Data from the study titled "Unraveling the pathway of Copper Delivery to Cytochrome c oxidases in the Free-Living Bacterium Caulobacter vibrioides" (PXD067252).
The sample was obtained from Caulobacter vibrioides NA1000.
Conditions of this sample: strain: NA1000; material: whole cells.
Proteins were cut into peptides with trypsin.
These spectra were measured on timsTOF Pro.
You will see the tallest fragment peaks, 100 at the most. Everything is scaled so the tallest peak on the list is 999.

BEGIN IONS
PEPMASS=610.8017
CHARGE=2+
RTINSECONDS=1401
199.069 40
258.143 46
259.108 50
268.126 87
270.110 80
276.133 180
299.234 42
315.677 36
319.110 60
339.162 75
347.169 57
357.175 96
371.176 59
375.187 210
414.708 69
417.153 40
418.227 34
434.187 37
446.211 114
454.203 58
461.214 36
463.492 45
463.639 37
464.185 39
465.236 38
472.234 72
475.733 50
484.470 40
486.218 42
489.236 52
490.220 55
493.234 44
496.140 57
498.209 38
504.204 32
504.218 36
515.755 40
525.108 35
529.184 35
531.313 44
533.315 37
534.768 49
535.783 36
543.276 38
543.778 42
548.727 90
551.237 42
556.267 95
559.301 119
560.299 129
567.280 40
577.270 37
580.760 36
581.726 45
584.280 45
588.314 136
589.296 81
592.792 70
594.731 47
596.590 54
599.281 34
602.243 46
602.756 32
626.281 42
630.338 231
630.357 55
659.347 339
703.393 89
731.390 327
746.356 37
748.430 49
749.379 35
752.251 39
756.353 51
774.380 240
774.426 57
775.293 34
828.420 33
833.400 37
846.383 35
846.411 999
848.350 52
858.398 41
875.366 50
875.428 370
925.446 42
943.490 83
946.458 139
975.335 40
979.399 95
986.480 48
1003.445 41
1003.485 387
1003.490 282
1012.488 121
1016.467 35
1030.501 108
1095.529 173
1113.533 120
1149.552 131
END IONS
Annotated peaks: 375.187 y4, 490.220 y5 +D, 446.211 b4, 559.301 b5 +I, 630.338 b6 +A, 315.677 b6 2+, 731.390 b7 +T, 846.411 b8 +D, 472.234 b9 2+ +P, 1030.501 b10 +S, 515.755 b10 2+, 357.175 y4-H2O, 414.708 b8-H2O 2+, 925.446 b9-H2O, 1012.488 b10-H2O, 1113.533 b11-H2O, 703.393 a7
First choice: RASMIATDPSTA (prob. 0.99)
Molecular formula: C49H85N15O19S
Mass error: +1.8 ppm
Cleavages seen: 7 of 11
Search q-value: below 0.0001
Source protein: Glutathione S-transferase (CCNA_00146, A0A0H3C3W1)
Position in protein: 186-197
Species: Caulobacter vibrioides
Neutral mass: 1219.589 Da
Order taken from the database: R1-M4, T11-A12
Apparently also in the isolation window: AFGATDAVEQGR (2+), giving 276.133 b3, 347.169 b4, 659.347 y6, 946.458 y9, 1003.485 y10